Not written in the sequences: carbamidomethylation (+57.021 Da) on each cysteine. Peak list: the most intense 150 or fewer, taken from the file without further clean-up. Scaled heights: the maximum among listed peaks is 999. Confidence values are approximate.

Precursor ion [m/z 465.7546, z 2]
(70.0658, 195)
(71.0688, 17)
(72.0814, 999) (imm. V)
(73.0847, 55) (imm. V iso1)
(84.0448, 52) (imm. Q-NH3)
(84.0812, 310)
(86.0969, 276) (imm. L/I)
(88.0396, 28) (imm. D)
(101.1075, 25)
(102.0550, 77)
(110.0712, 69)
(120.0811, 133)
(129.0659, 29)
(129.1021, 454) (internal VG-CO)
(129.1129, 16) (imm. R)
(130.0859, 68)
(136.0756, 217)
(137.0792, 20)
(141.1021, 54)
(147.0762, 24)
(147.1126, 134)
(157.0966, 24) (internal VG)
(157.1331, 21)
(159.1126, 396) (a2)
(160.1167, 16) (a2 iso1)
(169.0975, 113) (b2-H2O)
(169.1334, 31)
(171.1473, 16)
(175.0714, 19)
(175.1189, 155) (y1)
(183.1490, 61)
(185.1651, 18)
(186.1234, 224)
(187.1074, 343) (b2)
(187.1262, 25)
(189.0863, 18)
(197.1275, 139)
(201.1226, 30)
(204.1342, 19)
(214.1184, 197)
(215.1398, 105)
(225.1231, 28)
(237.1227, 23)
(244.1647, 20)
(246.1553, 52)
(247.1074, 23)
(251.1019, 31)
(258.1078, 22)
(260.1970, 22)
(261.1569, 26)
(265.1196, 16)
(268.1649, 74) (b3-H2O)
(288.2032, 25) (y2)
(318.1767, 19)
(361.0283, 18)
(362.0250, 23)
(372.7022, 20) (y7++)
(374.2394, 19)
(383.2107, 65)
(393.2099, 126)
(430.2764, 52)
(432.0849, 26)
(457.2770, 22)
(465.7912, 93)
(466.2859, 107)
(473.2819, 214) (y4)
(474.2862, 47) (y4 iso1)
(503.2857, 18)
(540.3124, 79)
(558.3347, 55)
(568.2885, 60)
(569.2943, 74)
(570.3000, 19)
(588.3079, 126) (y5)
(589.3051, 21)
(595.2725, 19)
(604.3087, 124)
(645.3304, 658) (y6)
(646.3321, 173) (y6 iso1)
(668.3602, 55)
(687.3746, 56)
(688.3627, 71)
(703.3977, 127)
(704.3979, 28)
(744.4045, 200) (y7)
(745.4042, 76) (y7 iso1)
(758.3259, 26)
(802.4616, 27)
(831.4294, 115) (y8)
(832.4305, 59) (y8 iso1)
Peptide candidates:
* VSVGDGQIR	0.99
Calculated monoisotopic mass: 929.4930 Da
Error: +1.7 ppm
Intensity explained: 54%
From protein: Rieske domain-containing protein (100122812, A0A7M7QYC1)
Protein positions: 144-152
Organism: Nasonia vitripennis
Observed mass: 929.495 Da
Order not fixed by the main ion series: G6-Q7

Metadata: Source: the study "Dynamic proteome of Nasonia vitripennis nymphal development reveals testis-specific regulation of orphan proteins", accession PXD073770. Organism of origin: Nasonia vitripennis. Proteolysis: trypsin. The experiment used Q Exactive HF as its mass spectrometer.